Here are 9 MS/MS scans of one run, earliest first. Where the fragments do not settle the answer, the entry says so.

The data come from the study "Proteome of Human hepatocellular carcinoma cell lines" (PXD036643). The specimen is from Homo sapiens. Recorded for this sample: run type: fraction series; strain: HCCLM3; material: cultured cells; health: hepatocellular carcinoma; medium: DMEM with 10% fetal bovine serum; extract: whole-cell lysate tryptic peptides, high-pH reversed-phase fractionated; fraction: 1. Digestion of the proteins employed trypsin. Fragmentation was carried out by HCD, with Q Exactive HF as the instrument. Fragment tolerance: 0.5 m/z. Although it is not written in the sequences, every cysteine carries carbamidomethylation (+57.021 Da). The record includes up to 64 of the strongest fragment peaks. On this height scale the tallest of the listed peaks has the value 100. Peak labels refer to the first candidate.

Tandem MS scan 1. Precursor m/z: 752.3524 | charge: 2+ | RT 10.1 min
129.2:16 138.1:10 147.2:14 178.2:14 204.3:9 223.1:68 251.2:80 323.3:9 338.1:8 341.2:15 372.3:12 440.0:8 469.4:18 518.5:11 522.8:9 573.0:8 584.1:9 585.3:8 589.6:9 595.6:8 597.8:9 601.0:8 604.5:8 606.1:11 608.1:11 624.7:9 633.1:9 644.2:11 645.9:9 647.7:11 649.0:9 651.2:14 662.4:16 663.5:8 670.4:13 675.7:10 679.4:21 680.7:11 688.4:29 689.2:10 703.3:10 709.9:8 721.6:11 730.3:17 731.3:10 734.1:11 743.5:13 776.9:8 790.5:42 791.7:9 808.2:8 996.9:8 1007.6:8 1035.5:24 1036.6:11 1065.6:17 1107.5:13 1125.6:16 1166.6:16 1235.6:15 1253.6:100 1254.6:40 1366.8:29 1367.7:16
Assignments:
m/z 147.2: y1 +K
m/z 372.3: y3 +PK
m/z 469.4: y4 +P
m/z 1065.6: y9
m/z 1166.6: y10 +T
m/z 584.1: y10^2
m/z 1253.6: y11 +S
m/z 1366.8: y12 +L
m/z 251.2: b2 +HL
m/z 338.1: b3 +S
m/z 1035.5: b9
m/z 518.5: b9^2
m/z 679.4: b12^2 +PPK
m/z 129.2: y1-18
m/z 1235.6: y11-18
m/z 223.1: a2
m/z 743.5: prec-18^2
m/z 1036.6: b9+i
m/z 1254.6: y11+i
m/z 1367.7: y12+i
First choice: HLSTCDGQNPPKK plus a sodium ion in place of a proton (+21.982 Da), site not determined (probable)

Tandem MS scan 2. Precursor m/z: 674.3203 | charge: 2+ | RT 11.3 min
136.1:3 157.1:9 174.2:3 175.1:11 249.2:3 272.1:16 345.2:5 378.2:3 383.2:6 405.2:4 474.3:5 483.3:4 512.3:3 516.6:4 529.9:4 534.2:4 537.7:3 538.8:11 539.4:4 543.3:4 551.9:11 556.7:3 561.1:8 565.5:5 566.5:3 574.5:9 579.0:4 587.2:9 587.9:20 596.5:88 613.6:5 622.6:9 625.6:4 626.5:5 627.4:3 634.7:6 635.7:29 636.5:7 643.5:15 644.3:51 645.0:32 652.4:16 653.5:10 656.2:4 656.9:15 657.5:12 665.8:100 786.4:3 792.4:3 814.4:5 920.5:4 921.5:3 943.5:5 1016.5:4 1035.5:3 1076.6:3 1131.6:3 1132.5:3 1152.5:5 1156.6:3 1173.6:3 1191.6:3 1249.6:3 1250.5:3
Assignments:
m/z 175.1: y1 +R
m/z 534.2: y4 +E(+21.98)HA
m/z 1076.6: y9
m/z 538.8: y9^2
m/z 1191.6: y10 +D
m/z 596.5: y10^2
m/z 272.1: b2 +RD
m/z 814.4: b7
m/z 551.9: b9^2 +E(+21.98)H
m/z 157.1: y1-18
m/z 1156.6: b10-17
m/z 786.4: a7
m/z 587.2: b10^2 or y10-18^2
m/z 665.8: prec-18^2
First choice: RDQALTEEHAR with a sodium ion in place of a proton (+21.982 Da) (unlocalised) (probable)

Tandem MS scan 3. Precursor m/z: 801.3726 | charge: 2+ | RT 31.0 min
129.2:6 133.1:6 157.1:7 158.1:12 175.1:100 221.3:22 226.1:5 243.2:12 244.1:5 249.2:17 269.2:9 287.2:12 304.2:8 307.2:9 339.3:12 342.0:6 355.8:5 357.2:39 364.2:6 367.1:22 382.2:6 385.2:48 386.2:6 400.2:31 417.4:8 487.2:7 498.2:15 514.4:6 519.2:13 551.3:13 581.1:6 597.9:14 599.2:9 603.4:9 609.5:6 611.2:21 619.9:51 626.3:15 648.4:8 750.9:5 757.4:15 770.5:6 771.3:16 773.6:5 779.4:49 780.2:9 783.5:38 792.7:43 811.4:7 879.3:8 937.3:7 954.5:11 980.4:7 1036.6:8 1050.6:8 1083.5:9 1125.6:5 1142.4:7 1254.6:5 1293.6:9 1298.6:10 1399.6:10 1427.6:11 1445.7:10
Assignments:
m/z 175.1: y1 +R
m/z 304.2: y2 +E
m/z 519.2: y4 +SK
m/z 648.4: y5 +E
m/z 750.9: y12^2
m/z 249.2: b2 +TF
m/z 954.5: b8
m/z 1083.5: b9 +E
m/z 1298.6: b11 +SK
m/z 1427.6: b12 +E
m/z 157.1: y1-18
m/z 158.1: y1-17
m/z 287.2: y2-17
m/z 937.3: b8-17
m/z 599.2: a5
m/z 1142.4: a10
m/z 1399.6: a12
m/z 792.7: prec-18^2
First choice: TFDQLTPEESKER plus a sodium ion in place of a proton (+21.982 Da), site not determined (probable)

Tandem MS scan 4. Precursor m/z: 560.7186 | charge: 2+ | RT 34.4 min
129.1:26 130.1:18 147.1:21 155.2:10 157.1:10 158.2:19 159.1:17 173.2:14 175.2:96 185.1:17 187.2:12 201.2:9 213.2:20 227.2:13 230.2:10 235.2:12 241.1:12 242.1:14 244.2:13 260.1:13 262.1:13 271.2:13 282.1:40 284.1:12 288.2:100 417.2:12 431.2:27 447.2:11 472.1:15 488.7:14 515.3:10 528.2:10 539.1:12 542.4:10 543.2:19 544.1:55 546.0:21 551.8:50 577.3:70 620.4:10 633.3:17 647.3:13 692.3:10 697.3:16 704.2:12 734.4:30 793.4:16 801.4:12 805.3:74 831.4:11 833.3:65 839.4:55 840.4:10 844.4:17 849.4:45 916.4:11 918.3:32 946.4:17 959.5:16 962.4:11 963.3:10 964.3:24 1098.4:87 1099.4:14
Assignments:
m/z 175.2: y1 +R
m/z 288.2: y2 +L
m/z 417.2: y3 +E
m/z 577.3: y4 +C
m/z 692.3: y5 +D
m/z 839.4: y6 +F
m/z 488.7: y7^2 +D(+21.98)
m/z 282.1: b3 +GSD(+21.98)
m/z 544.1: b5 +FD
m/z 704.2: b6 +C
m/z 833.3: b7 +E
m/z 946.4: b8 +L
m/z 157.1: y1-18
m/z 271.2: y2-17
m/z 551.8: prec-18^2
m/z 840.4: y6+i
First choice: GSDFDCELR with a sodium ion in place of a proton (+21.982 Da); the site is not settled (probable)

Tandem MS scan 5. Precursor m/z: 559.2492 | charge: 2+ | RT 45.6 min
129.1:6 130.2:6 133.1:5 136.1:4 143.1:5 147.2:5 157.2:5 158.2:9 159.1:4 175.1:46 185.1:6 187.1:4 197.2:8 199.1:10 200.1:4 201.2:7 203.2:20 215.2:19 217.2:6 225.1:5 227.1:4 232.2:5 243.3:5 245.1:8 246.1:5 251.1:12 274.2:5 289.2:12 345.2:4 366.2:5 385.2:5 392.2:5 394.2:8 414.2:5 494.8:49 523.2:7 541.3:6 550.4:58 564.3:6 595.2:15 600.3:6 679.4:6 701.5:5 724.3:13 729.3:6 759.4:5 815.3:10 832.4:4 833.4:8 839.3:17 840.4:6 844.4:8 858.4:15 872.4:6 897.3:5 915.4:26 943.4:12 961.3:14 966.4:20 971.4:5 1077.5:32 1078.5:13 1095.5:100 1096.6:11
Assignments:
m/z 175.1: y1 +R
m/z 595.2: y4 +WYA
m/z 724.3: y5 +E
m/z 494.8: y7^2 +LE(+21.98)
m/z 243.3: b2 +EL
m/z 394.2: b3 +E(+21.98)
m/z 523.2: b4 +E
m/z 872.4: b6 +WY
m/z 943.4: b7 +A
m/z 157.2: y1-18
m/z 158.2: y1-17
m/z 392.2: y3-17
m/z 858.4: y6-17
m/z 971.4: y7-17
m/z 225.1: b2-18
m/z 215.2: a2
m/z 366.2: a3
m/z 844.4: a6
m/z 915.4: a7
m/z 550.4: prec-18^2
m/z 136.1: immonium Y
First choice: ELEEWYAR and a sodium ion in place of a proton (+21.982 Da), position not fixed by the fragments (probable)

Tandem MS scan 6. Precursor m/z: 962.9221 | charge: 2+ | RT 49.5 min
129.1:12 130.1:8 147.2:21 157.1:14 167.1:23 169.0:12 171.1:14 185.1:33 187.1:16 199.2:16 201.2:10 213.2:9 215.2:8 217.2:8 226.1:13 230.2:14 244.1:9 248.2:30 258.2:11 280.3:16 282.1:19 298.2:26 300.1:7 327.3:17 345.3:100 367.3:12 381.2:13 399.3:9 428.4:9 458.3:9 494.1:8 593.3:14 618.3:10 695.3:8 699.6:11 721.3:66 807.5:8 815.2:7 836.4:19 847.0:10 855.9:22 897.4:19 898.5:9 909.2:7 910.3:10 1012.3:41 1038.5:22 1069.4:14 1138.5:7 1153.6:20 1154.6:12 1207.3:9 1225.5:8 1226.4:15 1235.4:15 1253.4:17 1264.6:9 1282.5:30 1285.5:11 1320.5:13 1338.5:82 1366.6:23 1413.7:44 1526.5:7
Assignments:
m/z 147.2: y1 +K
m/z 248.2: y2 +T
m/z 345.3: y3 +P
m/z 458.3: y4 +L
m/z 699.6: y7 +GPS
m/z 836.4: y8 +D(+21.98)
m/z 1038.5: y10 +SD
m/z 1153.6: y11 +D
m/z 1282.5: y12 +E
m/z 1413.7: y13 +M
m/z 1526.5: y14 +L
m/z 807.5: y15^2 +S
m/z 855.9: y16^2 +P
m/z 215.2: b2 +VD
m/z 399.3: b4 +PS
m/z 1226.4: b11
m/z 129.1: y1-18
m/z 230.2: y2-18
m/z 327.3: y3-18
m/z 1264.6: y12-18
m/z 381.2: b4-18
m/z 494.1: b5-18
m/z 187.1: a2
m/z 1154.6: y11+i
First choice: VDPSLMEDSDDGPSLPTK plus a sodium ion in place of a proton (+21.982 Da), site not determined (probable)

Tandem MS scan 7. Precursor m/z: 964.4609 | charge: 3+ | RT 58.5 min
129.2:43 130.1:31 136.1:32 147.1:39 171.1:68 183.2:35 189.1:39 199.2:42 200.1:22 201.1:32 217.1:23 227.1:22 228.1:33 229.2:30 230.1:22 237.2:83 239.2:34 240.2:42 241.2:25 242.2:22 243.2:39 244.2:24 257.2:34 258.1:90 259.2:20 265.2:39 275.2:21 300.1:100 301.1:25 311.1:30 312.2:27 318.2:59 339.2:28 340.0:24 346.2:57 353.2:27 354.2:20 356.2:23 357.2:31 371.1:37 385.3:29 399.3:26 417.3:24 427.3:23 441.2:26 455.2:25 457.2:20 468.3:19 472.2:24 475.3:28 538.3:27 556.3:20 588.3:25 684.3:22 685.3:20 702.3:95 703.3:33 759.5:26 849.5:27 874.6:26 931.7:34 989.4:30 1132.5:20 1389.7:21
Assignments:
m/z 147.1: y1 +K
m/z 275.2: y2 +Q
m/z 346.2: y3 +A
m/z 475.3: y4 +E
m/z 588.3: y5 +L
m/z 1132.5: y10
m/z 931.7: y16^2
m/z 989.4: y17^2 +N(+0.98)
m/z 702.3: y18^3 +Q
m/z 189.1: b2 +TS
m/z 318.2: b3 +E
m/z 417.3: b4 +V
m/z 129.2: y1-18
m/z 257.2: y2-18
m/z 457.2: y4-18
m/z 171.1: b2-18
m/z 300.1: b3-18
m/z 399.3: b4-18
First choice: TSEVQELQN(+0.98)DLDRETSSLQELEAQK (possible); alternatively TSEVQELQNDLDRETSSLQ(+0.98)ELEAQK (unlikely); alternatively TSEVQ(+0.98)ELQNDLDRETSSLQELEAQK (unlikely); alternatively TSEVQELQ(+0.98)NDLDRETSSLQELEAQK (unlikely)

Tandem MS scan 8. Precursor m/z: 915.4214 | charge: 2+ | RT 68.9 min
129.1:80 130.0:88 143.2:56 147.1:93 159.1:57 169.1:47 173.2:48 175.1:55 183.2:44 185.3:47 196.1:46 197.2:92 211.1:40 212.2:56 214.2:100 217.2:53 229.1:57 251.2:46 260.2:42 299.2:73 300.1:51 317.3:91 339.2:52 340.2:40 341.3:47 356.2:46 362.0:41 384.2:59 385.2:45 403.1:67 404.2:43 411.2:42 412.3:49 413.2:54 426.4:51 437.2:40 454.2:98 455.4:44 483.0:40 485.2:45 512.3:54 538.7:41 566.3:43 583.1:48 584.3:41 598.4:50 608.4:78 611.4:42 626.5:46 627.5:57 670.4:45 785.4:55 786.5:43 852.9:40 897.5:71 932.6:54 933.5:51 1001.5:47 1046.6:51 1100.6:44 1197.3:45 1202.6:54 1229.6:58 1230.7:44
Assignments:
m/z 147.1: y1 +K
m/z 260.2: y2 +L
m/z 317.3: y3 +G
m/z 454.2: y4 +D(+21.98)
m/z 785.4: y7 +FAL
m/z 1001.5: y9 +SE
m/z 1100.6: y10 +V
m/z 1229.6: y11 +E
m/z 129.1: y1-18
m/z 299.2: y3-18
m/z 339.2: b3-18
m/z 214.2: a2
m/z 1230.7: y11+i
First choice: QLDDEEVSEFALDGLK and a sodium ion in place of a proton (+21.982 Da), position not fixed by the fragments (probable)

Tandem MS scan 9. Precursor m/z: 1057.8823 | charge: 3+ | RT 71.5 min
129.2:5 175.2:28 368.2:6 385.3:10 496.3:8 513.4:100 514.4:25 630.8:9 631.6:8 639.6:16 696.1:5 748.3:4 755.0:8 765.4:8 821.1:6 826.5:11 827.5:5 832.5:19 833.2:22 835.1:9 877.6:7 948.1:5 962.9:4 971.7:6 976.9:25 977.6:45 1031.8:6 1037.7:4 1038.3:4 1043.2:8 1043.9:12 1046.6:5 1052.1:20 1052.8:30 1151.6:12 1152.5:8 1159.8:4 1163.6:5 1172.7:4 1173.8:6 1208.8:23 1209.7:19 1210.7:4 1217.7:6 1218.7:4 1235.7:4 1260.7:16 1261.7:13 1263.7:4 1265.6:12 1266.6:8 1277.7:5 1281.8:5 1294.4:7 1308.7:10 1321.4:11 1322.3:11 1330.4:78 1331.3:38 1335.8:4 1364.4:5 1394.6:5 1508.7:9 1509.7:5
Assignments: none
First choice: no reliable match